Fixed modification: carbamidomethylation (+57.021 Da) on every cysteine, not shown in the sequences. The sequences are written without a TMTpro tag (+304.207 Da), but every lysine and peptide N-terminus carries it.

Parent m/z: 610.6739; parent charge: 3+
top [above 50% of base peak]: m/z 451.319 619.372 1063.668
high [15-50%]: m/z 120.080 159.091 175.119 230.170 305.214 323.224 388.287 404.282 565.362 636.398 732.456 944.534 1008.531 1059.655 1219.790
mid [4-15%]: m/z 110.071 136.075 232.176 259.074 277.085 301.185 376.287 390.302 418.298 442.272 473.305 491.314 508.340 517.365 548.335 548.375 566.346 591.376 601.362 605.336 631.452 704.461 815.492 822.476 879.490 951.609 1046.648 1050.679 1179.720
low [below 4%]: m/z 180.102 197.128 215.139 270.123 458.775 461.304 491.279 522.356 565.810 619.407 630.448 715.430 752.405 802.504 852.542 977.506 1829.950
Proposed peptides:
* VSQLM(+15.99)EWANK - 99%
Formula: C69[13C]14H134N16[15N]4O23S
Calculated monoisotopic mass: 1829.0003 Da
Cleavages seen: 9 of 9
Protein: Dolichyl-diphosphooligosaccharide--protein glycosyltransferase subunit MAGT1 (Magt1, Q9CQY5)
Protein positions: 41-50
Organism: Mus musculus
Stretches of unproven order: none
Fragment assignments: 159.091 [imm W]; 259.074 [int M(+15.99)E-18]; 277.085 [int M(+15.99)E]; 305.214 [cleaved tag]; 376.287 [a1]; 404.282 [b1]; 451.319 [y1]; 473.305 [b2-18]; 491.314 [b2]; 548.335 [y2-17]; 565.362 [y2]; 591.376 [a3]; 601.362 [b3-18]; 619.372 [b3]; 636.398 [y3]; 704.461 [a4]; 715.430 [b4-17]; 732.456 [b4]; 815.492 [b5-64]; 822.476 [y4]; 879.490 [b5]; 944.534 [b6-64]; 1008.531 [b6]

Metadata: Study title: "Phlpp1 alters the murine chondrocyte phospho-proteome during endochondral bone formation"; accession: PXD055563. The material is from Mus musculus. Recorded for this sample: material: chondrocytes; extract: total protein (unenriched); fraction: 12. The digesting enzyme was trypsin. The peptides were measured on Orbitrap Fusion Lumos.